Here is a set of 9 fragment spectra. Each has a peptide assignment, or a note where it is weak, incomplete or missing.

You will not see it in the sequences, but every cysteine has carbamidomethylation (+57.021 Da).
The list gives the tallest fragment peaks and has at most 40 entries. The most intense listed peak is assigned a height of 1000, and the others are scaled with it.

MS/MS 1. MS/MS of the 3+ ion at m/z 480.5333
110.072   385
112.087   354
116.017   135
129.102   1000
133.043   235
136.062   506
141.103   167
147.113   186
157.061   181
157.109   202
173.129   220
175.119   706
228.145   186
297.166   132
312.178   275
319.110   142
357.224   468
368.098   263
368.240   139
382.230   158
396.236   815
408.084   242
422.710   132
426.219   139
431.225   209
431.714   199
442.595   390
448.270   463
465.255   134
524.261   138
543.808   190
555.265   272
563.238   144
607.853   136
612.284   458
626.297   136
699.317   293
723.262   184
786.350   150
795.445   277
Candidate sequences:
- RAS[Phospho]VCSSGGGEHR [very high, 99%]
Elemental formula: C51H87N22O23PS | Explained intensity: 43%
Labelled peaks:
110.072   385 imm(H)
112.087   354 imm(R-NH3)
116.017   135 ?
129.102   1000 ?
133.043   235 imm(C(cam))
136.062   506 ?
141.103   167 ?
147.113   186 ?
157.061   181 ?
157.109   202 y1-H2O
173.129   220 ?
175.119   706 y1
228.145   186 b2
297.166   132 b3-H3PO4
312.178   275 y2
319.110   142 b5-NH3++
357.224   468 ?
368.098   263 ?
368.240   139 ?
382.230   158 ?
396.236   815 b4-H3PO4
408.084   242 ?
422.710   132 ?
426.219   139 ?
431.225   209 ?
431.714   199 ?
442.595   390 ?
448.270   463 ?
465.255   134 ?
524.261   138 ?
543.808   190 ?
555.265   272 y5
563.238   144 ?
607.853   136 ?
612.284   458 y6
626.297   136 ?
699.317   293 y7
723.262   184 b6-H2O
786.350   150 y8
795.445   277 ?

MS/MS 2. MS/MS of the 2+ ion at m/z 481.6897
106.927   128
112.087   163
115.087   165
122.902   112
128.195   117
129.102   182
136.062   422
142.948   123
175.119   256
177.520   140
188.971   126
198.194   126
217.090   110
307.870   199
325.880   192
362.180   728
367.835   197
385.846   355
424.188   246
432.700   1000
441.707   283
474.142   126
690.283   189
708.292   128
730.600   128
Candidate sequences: no peptide assigned

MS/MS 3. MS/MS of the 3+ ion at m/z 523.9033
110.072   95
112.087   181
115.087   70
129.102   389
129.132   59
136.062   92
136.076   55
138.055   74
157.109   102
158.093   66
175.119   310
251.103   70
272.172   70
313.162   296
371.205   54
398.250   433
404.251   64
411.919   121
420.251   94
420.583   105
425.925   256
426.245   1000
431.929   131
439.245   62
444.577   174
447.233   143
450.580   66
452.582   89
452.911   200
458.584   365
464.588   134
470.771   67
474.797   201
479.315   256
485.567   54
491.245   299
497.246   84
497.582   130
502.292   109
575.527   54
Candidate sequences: no confident match

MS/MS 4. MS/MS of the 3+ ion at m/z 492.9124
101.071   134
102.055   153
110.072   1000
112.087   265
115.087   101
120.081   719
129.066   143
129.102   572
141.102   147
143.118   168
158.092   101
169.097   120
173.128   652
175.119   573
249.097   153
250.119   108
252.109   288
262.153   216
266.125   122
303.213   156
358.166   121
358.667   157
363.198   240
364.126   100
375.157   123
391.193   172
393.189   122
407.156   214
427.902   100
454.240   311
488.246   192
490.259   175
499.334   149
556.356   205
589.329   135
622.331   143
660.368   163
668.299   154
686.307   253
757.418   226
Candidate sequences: no peptide assigned

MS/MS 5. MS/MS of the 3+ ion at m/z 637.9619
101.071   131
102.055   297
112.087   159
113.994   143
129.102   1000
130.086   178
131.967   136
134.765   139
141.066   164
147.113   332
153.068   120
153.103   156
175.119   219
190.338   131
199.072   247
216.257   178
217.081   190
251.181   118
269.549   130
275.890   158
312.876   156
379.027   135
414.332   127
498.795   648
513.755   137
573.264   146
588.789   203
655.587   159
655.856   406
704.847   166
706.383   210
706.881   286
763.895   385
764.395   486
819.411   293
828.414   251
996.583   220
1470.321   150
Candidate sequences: not identified

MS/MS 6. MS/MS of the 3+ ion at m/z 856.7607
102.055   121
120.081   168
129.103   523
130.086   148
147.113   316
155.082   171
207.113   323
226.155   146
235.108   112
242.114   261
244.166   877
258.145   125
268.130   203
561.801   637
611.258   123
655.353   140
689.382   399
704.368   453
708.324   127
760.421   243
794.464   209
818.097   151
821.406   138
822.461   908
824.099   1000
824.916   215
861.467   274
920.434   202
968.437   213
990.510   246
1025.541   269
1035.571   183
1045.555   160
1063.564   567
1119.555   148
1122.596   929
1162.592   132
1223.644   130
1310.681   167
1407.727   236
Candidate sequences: no reliable match

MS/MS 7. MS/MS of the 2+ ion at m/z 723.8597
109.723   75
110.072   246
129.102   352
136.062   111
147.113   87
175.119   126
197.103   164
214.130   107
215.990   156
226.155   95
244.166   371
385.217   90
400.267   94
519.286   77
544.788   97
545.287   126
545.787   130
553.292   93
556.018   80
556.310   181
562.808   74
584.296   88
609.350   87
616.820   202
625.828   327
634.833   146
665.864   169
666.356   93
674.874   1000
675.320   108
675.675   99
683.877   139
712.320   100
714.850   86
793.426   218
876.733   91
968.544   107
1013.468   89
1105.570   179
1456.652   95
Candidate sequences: none found

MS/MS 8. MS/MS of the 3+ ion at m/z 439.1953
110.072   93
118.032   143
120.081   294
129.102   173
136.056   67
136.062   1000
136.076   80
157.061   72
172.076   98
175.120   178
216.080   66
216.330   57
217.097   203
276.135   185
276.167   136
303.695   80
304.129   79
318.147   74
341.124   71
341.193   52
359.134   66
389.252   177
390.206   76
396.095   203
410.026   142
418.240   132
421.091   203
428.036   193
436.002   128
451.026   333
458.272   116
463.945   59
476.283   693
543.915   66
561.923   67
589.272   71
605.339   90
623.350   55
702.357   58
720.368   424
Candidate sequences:
- FS[Phospho]S[Phospho]RLFSRR [very low, 35%]
- FS[Phospho]SRLFS[Phospho]RR [very low, 35%]
- FSS[Phospho]RLFS[Phospho]RR [very low, 20%]
These differ only in where the modification sits.
Labelled peaks for the leading candidate:
110.072   93 ?
118.032   143 ?
120.081   294 imm(F)
129.102   173 ?
136.056   67 ?
136.062   1000 ?
136.076   80 ?
157.061   72 ?
172.076   98 ?
175.120   178 y1
216.080   66 ?
216.330   57 ?
217.097   203 b2-H3PO4
276.135   185 ?
276.167   136 ?
303.695   80 ?
304.129   79 ?
318.147   74 ?
341.124   71 ?
341.193   52 ?
359.134   66 ?
389.252   177 ?
390.206   76 ?
396.095   203 ?
410.026   142 ?
418.240   132 y3
421.091   203 ?
428.036   193 ?
436.002   128 ?
451.026   333 ?
458.272   116 ?
463.945   59 ?
476.283   693 ?
543.915   66 ?
561.923   67 ?
589.272   71 ?
605.339   90 ?
623.350   55 ?
702.357   58 ?
720.368   424 ?

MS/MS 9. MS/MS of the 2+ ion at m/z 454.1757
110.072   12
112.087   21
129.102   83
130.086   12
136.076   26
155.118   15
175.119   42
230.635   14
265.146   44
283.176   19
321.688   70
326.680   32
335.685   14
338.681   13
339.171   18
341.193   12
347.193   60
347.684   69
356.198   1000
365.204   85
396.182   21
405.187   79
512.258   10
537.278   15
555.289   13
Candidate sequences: unassigned

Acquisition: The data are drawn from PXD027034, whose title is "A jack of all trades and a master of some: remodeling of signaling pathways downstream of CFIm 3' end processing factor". Organism: Homo sapiens. Urea lysis, reduction and alkylation, Lys-C/trypsin digestion, C18 desalting, TMT 6-plex labelling, IMAC phosphopeptide enrichment; nano-LC C18 90 min gradient, Q Exactive HF, top-10 data-dependent acquisition. Instrument | Q Exactive HF.